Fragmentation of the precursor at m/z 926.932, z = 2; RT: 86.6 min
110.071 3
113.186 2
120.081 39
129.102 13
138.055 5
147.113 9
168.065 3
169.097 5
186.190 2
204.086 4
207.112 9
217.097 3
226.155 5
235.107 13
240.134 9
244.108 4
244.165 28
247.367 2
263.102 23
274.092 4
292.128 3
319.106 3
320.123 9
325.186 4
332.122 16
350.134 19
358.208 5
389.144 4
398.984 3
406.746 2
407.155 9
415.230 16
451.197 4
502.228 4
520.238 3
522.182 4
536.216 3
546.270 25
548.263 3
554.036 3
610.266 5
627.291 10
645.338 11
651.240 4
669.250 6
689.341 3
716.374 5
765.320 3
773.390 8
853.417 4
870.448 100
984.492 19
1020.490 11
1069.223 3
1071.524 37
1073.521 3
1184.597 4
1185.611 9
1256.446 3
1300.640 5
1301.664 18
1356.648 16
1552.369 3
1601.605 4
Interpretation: FDSFGDLSNPGAVMGNPK (confidence 99%)
Chemical formula: C81H121N21O27S
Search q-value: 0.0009
Protein's organism: Equus caballus
Ions assigned: immonium F (120.081), y1-H2O (129.102), y1 (147.113), y2-H2O (226.155), a2 (235.107), y2 (244.165), b2 (263.102), SFG internal (292.128), FGD internal (320.123), PGAV internal (325.186), b3-H2O (332.122), b3 (350.134), y3 (358.208), DSFG internal (407.155), y4 (415.230), b5-H2O (536.216), y5 (546.270), y6 (645.338), b6-H2O (651.240), b6 (669.250), y7 (716.374), y8 (773.390), y9-NH3 (853.417), y9 (870.448), y10 (984.492), y11 (1071.524), y12 (1184.597), y14 (1356.648)

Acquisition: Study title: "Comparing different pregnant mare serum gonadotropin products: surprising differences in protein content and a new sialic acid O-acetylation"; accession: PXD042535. Derived from Equus caballus. Sample conditions: material: pregnant mare serum gonadotropin product; product: company D. The sample was digested using trypsin. Instrument: Q Exactive.